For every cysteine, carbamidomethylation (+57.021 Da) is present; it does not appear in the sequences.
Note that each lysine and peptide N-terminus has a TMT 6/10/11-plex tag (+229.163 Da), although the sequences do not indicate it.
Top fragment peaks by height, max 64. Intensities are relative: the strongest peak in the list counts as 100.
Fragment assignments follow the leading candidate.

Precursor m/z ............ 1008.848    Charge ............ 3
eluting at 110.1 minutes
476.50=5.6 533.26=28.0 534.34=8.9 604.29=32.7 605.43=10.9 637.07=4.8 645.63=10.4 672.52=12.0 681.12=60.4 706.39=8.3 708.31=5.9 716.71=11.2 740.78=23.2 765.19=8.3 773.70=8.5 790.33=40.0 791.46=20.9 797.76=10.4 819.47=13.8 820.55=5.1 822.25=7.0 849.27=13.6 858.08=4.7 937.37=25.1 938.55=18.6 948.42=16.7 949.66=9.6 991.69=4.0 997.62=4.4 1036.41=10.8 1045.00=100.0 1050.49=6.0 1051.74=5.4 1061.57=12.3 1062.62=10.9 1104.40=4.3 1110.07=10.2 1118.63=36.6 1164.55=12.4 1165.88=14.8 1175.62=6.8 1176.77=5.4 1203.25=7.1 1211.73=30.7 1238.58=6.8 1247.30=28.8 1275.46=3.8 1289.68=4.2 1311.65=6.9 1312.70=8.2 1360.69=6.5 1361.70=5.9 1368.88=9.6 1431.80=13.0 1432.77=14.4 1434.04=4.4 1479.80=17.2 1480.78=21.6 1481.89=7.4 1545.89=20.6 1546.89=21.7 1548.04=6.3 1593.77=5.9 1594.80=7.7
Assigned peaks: 533.26 [y4], 534.34 [y4 isotope], 604.29 [y5], 605.43 [y5 isotope], 681.12 [b10++], 706.39 [b4], 740.78 [y12++], 773.70 [b12++], 790.33 [y6], 791.46 [y6 isotope], 797.76 [y13++], 819.47 [b5], 820.55 [b5 isotope], 937.37 [y7], 938.55 [y7 isotope], 948.42 [b6], 1045.00 [b17++], 1050.49 [y8], 1061.57 [b7], 1164.55 [y9], 1175.62 [b8], 1176.77 [b8 isotope], 1289.68 [b9], 1311.65 [y10], 1360.69 [b10], 1361.70 [b10 isotope], 1431.80 [b11], 1432.77 [b11 isotope], 1479.80 [y12], 1545.89 [b12], 1546.89 [b12 isotope], 1593.77 [y13]
Possible peptides:
1) DFTLLELNNAANPAFNLFWAGWDR | 99%
Chemical formula: C139[13C]4H203N34[15N]O38; Measured neutral mass: 3023.522 Da; Termini: one end was not made by the enzyme; Order not fixed by the main ion series: D1-L4, P13-A14, G21-R24

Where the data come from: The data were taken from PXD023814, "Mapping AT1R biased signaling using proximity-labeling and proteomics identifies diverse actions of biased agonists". The sample is from Homo sapiens. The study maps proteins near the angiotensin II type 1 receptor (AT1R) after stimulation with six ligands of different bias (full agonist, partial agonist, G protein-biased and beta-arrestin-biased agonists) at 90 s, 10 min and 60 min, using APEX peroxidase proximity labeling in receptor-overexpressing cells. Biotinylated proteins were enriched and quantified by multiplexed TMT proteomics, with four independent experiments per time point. Sample details: material: cells (streptavidin-enriched proximity-labeled proteins); genotype: doxycycline-inducible AT1R-APEX overexpression; extract: biotin-streptavidin enrichment; method: TMT multiplexed labeling, Orbitrap. Cleavage enzyme: trypsin. Acquired with CID fragmentation. Fragment masses are of low resolution, good to about 0.5 m/z.